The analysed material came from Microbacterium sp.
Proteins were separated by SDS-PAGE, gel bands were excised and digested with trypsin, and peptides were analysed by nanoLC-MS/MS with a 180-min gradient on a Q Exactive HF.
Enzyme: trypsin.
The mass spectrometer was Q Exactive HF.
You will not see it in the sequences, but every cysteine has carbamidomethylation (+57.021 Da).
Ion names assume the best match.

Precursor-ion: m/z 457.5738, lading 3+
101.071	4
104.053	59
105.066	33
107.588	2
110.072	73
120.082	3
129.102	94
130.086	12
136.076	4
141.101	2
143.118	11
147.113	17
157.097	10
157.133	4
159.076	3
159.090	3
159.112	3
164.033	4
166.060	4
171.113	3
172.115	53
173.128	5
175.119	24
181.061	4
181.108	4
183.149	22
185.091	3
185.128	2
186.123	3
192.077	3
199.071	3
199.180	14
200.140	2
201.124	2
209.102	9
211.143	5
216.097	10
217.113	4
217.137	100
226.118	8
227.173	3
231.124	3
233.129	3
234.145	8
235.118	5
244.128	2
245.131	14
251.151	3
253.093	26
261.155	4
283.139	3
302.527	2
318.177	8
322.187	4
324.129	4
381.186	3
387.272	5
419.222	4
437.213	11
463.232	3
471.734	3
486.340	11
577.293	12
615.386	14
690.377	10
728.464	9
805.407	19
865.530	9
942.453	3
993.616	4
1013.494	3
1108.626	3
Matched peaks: {"y(1)": 147.113, "y(2)": 261.155, "y(3)": 318.177, "y(4)": 419.222, "y(6)": 577.293, "y(7)": 690.377, "y(8)": 805.407, "y(9)": 942.453, "y(9)(2+)": 471.734, "y(10)": 1013.494, "b(2)": 245.131, "y(1)-H2O": 129.102, "y(1)-NH3": 130.086, "y(2)-NH3": 244.128, "a(2)": 217.137, "internal-LG-CO": 143.118, "internal-IA-CO": 157.133, "internal-GT": 159.076, "internal-LG": 171.113, "internal-AH-CO": 181.108, "internal-IA": 185.128, "internal-II-CO": 199.180, "internal-AH": 209.102, "internal-II": 227.173, "internal-HD": 253.093, "internal-IAH": 322.187, "internal-AHD": 324.129, "internal-IAHD": 437.213, "Imm-M": 104.053, "Imm-H": 110.072}
Best hit: MIIAHDLGTTGNK (99%)
Molecular formula: C58H99N17O19S
Monoisotopic mass: 1369.7024 Da
Precursor mass error: -2.1 ppm
Explained intensity: 63%
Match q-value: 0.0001
Protein: Xylulokinase (xylB, A0ACD4B4R0)
Measured neutral mass: 1369.700 Da